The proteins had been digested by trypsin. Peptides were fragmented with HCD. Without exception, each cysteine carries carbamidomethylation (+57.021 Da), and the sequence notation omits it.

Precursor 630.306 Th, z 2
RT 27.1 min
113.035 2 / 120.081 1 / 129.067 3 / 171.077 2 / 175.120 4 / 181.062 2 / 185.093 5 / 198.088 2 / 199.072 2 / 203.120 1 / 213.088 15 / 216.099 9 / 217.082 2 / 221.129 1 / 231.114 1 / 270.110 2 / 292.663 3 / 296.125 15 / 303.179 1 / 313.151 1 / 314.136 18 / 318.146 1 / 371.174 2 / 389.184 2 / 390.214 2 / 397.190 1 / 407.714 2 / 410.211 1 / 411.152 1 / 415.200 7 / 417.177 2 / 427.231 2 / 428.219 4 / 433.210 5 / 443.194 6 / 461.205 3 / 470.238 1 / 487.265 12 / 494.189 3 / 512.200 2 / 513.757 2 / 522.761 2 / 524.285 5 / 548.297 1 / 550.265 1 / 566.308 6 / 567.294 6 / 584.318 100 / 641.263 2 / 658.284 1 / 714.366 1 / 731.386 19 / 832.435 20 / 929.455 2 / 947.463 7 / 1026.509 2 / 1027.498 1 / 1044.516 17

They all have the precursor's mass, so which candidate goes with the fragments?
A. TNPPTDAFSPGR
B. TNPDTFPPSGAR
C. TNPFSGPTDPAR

It is B, TNPDTFPPSGAR. b and y ions matched to peaks: 7 for A, 13 for B and 6 for C.

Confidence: confident, 99%
Ion assignments: 175.12 y1 +R; 303.18 y3 +GA; 390.21 y4 +S; 487.27 y5 +P; 584.32 y6 +P; 292.66 y6^2; 731.39 y7 +F; 832.44 y8 +T; 947.46 y9 +D; 1044.52 y10 +P; 522.76 y10^2; 216.10 b2 +TN; 313.15 b3 +P; 470.24 y5-17; 566.31 y6-18; 567.29 y6-17; 714.37 y7-17; 407.71 y8-18^2; 929.46 y9-18; 1026.51 y10-18; 1027.50 y10-17; 513.76 y10-18^2; 198.09 b2-18; 199.07 b2-17; 296.13 b3-17; 411.15 b4-17; 512.20 b5-17; 658.28 b6-18; 129.07 int(GA); 185.09 int(PS); 213.09 int(PD); 217.08 int(DT); 314.14 int(PDT); 461.21 int(PDTF); 120.08 immonium F